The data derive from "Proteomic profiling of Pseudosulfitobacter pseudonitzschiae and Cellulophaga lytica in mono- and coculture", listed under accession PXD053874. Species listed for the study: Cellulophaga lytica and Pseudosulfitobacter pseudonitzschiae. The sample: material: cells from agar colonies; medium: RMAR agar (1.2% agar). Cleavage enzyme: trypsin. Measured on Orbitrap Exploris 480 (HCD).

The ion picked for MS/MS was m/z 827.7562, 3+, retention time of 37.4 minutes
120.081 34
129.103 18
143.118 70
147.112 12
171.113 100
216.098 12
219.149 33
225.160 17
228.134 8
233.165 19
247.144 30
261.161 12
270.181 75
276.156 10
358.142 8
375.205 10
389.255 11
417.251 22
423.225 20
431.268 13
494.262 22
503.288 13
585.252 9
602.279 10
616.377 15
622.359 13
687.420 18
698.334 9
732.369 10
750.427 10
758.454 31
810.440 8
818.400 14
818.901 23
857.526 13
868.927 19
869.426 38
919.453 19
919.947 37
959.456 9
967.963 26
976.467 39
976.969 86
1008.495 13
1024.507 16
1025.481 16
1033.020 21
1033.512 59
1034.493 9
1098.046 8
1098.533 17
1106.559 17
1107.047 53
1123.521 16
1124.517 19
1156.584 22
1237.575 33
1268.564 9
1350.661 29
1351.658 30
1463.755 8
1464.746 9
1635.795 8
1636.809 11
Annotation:
y1 147.112
y2 276.156
y3 423.225
y4 494.262
y5 622.359
y6 750.427
y8 1008.495
y9 1123.521
y10 1237.575
y11 1350.661
y12 1463.755
y12^2 732.369
y14 1635.795
y14^2 818.400
y15^2 868.927
y16^2 919.453
y17^2 976.467
y18^2 1033.020
y19^2 1106.559
b2 171.113
b3 270.181
b4 417.251
y1-H2O 129.103
y17-NH3^2 967.963
y18-NH3^2 1024.507
y19-NH3^2 1098.046
a2 143.118
a4 389.255
int. NT 216.098
int. VF-CO 219.149
int. LN 228.134
int. FL-CO 233.165
int. VF 247.144
int. FL 261.161
int. FLN 375.205
imm. F 120.081
y14^2 13C 818.901
y15^2 13C 869.426
y17^2 13C 976.969
y11 13C 1351.658
y12 13C 1464.746
y14 13C 1636.809
Proposed sequence: AVVFLNTTGDILNDEEQKAFEK
Conf.: 0.99
PTMs: none
Chemical formula: C110H173N27O38
Calculated mass: 2480.2435 Da
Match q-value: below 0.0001
Taxon: Cellulophaga lytica
Measured neutral mass: 2480.247 Da
Order taken from the database: A1-V2, G9-D10
Probably mixed in: ADGNPNTHAFVGSPEMVAAIAISGR (3+, m/z 828.08): y6 616.377, y7 687.420, y8 758.454, y9 857.526, b11 1124.517, b13 1268.564